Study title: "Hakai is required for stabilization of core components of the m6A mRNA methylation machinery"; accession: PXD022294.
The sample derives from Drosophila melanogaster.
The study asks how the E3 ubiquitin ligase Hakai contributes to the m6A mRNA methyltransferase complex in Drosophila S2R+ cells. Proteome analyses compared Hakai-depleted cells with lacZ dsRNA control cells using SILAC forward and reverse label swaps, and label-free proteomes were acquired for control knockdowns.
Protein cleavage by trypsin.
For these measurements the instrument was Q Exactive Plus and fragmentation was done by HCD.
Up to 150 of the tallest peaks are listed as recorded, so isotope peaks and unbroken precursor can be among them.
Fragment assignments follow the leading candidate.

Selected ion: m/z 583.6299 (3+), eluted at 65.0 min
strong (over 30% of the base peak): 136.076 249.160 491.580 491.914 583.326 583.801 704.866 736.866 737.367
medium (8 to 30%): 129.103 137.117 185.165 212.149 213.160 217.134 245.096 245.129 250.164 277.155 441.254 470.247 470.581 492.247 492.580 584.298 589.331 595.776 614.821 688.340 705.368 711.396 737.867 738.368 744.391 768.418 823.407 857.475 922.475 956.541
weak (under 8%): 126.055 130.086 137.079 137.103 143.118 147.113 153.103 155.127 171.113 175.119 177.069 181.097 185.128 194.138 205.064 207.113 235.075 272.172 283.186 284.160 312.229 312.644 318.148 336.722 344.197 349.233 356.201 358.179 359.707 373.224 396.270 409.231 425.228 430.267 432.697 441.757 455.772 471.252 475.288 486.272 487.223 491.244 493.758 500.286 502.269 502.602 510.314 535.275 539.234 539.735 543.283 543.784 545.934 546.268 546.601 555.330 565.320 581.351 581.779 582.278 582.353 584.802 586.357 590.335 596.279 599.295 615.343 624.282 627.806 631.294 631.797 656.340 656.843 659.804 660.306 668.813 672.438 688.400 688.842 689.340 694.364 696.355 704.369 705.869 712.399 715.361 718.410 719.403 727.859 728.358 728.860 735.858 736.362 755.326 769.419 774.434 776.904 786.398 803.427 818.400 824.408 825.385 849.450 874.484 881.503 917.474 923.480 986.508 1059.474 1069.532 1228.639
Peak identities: 155.127 y1, 212.149 y2, 283.186 y3, 396.270 y4, 510.314 y5, 581.351 y6, 718.410 y7, 359.707 y7++, 849.450 y8, 425.228 y8++, 986.508 y9, 493.758 y9++, 1228.639 y11, 614.821 y11++, 688.340 y12++, 736.866 y13++, 491.580 y13+++, 818.400 y14++, 545.934 y14+++, 277.155 b2, 137.117 y1-H2O, 194.138 y2-H2O, 656.340 y12-CH4SO++, 704.866 y13-CH4SO++, 727.859 y13-H2O++, 786.398 y14-CH4SO++, 356.201 b3-H2O, 249.160 a2, 358.179 internal PM[Oxidation]I, 487.223 internal PM[Oxidation]IE, 624.282 internal PM[Oxidation]IEH, 755.326 internal PM[Oxidation]IEHM, 136.076 immonium Y, 137.079 immonium Y isotope, 250.164 a2 isotope, 491.914 y13+++ isotope, 492.247 y13+++ 2nd isotope, 492.580 y13+++ 3rd isotope, 546.268 y14+++ isotope, 546.601 y14+++ 2nd isotope, 582.353 y6 isotope, 656.843 y12-CH4SO++ isotope, 688.842 y12++ isotope, 689.340 y12++ 2nd isotope, 705.368 y13-CH4SO++ isotope, 705.869 y13-CH4SO++ 2nd isotope, 728.358 y13-H2O++ isotope, 728.860 y13-H2O++ 2nd isotope, 737.367 y13++ isotope, 737.867 y13++ 2nd isotope, 738.368 y13++ 3rd isotope
Top candidate: LYPM[Oxidation]IEHMHANLAGK[Label:13C(6)15N(2)]
Estimated confidence: secure, 99%
Chemical formula: C71[13C]6H121N19[15N]2O21S2
Intensity explained: 57%
Backbone bonds with an ion: 13 of 14
From protein: Polyadenylate-binding protein (pAbp, P21187)
Position in protein: 576-590
Organism: Drosophila melanogaster
Neutral mass: 1747.868 Da